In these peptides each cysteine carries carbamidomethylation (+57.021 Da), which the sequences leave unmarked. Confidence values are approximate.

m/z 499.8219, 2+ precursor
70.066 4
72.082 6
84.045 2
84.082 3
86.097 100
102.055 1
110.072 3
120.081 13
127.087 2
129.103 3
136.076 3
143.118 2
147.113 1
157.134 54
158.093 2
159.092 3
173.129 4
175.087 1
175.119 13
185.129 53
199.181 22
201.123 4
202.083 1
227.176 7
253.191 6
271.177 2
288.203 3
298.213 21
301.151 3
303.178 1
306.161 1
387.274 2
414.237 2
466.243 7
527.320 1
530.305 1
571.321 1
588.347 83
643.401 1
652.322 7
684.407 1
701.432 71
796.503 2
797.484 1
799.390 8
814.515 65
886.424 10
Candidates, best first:
* ALLISNVIR (confident, 99%)
Formula: C45H83N13O12
Theoretical neutral mass: 997.6284 Da
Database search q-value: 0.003
Precursor neutral mass: 997.629 Da
Order not fixed by the main ion series: A1-L2, S5-N6
Ion assignments:
y1 175.12
y2 288.20
y3 387.27
y5 588.35
y6 701.43
y7 814.52
b2 185.13
b3 298.21
y1-NH3 158.09
y2-NH3 271.18
y5-NH3 571.32
y6-NH3 684.41
y7-H2O 796.50
y7-NH3 797.48
a2 157.13
IS-CO internal 173.13
LL-CO internal 199.18
IS internal 201.12
SN internal 202.08
LL internal 227.18
SNV internal 301.15
ISNV internal 414.24
Imm-V 72.08
Imm-L/I 86.10

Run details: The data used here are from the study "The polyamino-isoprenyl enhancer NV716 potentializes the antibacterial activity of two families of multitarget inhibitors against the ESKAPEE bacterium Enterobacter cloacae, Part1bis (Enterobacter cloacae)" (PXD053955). This sample is of Enterobacter cloacae origin. The sample: strain: ATCC 23355; material: cell lysate; extract: streptavidin enrichment of click-labelled proteins. Proteins were cut into peptides with trypsin. Acquisition instrument: Q Exactive Plus. Processing: isotope clusters collapsed and converted to charge 1; other peaks left as measured.